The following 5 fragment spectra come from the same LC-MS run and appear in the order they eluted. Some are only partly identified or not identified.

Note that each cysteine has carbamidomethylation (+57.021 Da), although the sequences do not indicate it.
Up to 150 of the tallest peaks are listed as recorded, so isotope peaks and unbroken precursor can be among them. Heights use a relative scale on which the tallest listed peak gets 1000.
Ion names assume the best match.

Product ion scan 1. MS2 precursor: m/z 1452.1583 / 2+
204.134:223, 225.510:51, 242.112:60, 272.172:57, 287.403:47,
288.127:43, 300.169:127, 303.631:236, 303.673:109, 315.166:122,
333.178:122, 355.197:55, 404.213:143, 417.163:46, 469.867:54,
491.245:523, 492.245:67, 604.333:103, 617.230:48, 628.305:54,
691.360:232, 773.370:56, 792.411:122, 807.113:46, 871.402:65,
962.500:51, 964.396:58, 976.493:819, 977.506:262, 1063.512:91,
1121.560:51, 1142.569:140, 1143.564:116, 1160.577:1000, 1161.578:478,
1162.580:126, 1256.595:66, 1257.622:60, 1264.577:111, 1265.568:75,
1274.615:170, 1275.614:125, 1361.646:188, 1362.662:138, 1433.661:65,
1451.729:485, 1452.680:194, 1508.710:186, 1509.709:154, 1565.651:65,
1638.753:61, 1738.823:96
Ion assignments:
y2 204.134
y3 333.178
y4 404.213
y5 491.245
y6 604.333
y7 691.360
y8 792.411
y10 976.493
y11 1063.512
y12 1160.577
y13 1274.615
y14 1361.646
y15 1508.710
y17 1738.823
b2 300.169
y3-H2O 315.166
y12-H2O 1142.569
y13-H2O 1256.595
b6-H2O 628.305
b8-H2O 871.402
a2 272.172
y5 isotope 492.245
y12-H2O isotope 1143.564
y12 isotope 1161.578
y12 2nd isotope 1162.580
y13 isotope 1275.614
y15 isotope 1509.709
Top candidate: LWTSASDQQM(ox)TEFSNPSPSTSISAEGK via the M+1 peak, 98%
Backbone bonds with an ion: 15 of 26

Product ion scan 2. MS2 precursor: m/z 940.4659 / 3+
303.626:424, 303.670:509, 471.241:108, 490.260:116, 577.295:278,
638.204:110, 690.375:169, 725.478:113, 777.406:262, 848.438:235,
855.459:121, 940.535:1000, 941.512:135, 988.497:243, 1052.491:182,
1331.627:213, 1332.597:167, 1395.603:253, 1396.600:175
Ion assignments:
y4 490.260
y5 577.295
y6 690.375
y7 777.406
y8 848.438
y10 1052.491
y14 1395.603
y10-CH4SO 988.497
y14 isotope 1396.600
Top candidate: GGVGSVALVNHVYAVGGNDGM(ox)ASLSSVER via the M+1 peak, 85%
Backbone bonds with an ion: 7 of 28

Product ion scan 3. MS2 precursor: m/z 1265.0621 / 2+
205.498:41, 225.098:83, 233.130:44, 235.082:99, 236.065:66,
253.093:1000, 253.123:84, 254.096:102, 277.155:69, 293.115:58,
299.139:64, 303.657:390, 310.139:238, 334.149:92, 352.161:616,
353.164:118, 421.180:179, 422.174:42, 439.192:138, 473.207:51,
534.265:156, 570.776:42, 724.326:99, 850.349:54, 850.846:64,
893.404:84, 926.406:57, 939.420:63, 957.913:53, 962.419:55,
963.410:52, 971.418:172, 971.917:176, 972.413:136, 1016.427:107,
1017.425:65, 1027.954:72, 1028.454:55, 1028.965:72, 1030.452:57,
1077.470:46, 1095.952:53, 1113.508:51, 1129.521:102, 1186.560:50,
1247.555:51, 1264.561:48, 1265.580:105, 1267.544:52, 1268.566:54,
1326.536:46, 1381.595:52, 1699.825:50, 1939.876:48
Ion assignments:
y2 310.139
y3 473.207
b2 253.093
b3 352.161
b4 439.192
b7 724.326
b9 1016.427
b10 1129.521
b12 1381.595
b15++ 850.349
b17++ 971.418
b18++ 1027.954
y2-NH3 293.115
y14-H2O++ 893.404
b2-H2O 235.082
b3-H2O 334.149
b4-H2O 421.180
b5-H2O 534.265
b17-H2O++ 962.419
a2 225.098
internal LY 277.155
b2 isotope 254.096
b3 isotope 353.164
b15++ isotope 850.846
b17++ isotope 971.917
b17++ 2nd isotope 972.413
b9 isotope 1017.425
b18++ isotope 1028.454
b18++ 2nd isotope 1028.965
Top candidate: DHVSLGDYEIHDGM(ox)NLELYYQ via the M+2 peak, 99%
Backbone bonds with an ion: 11 of 20

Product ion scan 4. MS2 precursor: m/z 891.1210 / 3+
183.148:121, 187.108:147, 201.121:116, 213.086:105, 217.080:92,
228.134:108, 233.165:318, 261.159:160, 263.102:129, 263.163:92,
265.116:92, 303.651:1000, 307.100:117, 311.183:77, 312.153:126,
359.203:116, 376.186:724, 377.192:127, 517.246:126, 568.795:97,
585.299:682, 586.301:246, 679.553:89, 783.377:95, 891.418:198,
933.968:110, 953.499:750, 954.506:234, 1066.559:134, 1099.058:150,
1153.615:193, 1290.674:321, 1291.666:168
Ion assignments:
y3 359.203
y5 585.299
y9 953.499
y11 1153.615
y12 1290.674
y18++ 933.968
b2 261.159
b3 376.186
y11-NH3++ 568.795
a2 233.165
internal VS 187.108
internal SL 201.121
internal SE 217.080
internal FD 263.102
b3 isotope 377.192
y5 isotope 586.301
y9 isotope 954.506
y12 isotope 1291.666
Top candidate: LFDVSEITSAAM(ox)VHSLPTAVPESPR via the M+1 peak, 90%
Backbone bonds with an ion: 8 of 24

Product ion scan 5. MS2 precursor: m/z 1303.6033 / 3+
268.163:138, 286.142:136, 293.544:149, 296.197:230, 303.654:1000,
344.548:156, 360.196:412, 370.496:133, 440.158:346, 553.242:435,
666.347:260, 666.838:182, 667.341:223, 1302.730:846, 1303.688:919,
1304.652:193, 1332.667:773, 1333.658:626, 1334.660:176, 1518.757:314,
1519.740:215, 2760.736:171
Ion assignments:
y11 1332.667
y11++ 666.838
y13 1518.757
b3 360.196
b3-CH4SO 296.197
y11++ isotope 667.341
Top candidate: M(ox)VIASCDYNCSN(deam)EVLSITAMLSVPQCFVRPTEAK via the M+1 peak, 25%; else M(ox)VIASCDYN(deam)CSNEVLSITAMLSVPQCFVRPTEAK via the M+1 peak, 25%; else M(ox)VIASCDYNCSNEVLSITAMLSVPQCFVRPTEAK via the M+2 peak, 5%
The extra dalton could be deamidation or an isotope peak.

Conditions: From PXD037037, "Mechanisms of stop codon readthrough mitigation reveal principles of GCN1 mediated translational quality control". Species in the dataset: Caenorhabditis elegans and Homo sapiens. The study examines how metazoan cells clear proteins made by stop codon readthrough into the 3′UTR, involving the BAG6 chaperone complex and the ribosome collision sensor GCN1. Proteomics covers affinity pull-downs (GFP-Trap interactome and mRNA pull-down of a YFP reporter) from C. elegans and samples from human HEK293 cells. Cleaved with trypsin. Acquisition details: instrument Q Exactive HF, fragmentation HCD.